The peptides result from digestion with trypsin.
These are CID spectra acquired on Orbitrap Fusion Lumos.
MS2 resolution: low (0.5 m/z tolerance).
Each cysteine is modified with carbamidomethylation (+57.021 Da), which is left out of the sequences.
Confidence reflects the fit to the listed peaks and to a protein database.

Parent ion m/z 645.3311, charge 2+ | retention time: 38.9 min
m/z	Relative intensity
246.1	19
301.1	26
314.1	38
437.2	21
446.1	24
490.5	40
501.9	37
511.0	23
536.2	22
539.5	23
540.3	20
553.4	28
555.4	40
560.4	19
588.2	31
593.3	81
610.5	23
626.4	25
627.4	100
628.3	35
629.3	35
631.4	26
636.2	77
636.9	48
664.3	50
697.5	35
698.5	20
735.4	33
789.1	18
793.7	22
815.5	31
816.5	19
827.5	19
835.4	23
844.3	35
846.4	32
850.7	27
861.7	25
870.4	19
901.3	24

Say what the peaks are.
  437.2 y3
  536.2 y4
  593.3 y5
  664.3 y6
  735.4 y7
  553.4 y10++
  314.1 b3
  555.4 b5
  626.4 b6
  697.5 b7
  835.4 b9-H2O
  636.2 precursor-H2O++
  698.5 b7 isotope

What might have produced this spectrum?
ALEIQAAGVM[Oxidation]DR
Reliability: secure
Not ruled out: -

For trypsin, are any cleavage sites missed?
None present.

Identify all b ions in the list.
b3, b5, b6 and b7.

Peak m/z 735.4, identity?
m/z 735.4 is y7: the last 7 residues (AAGVMDR), charge 1+.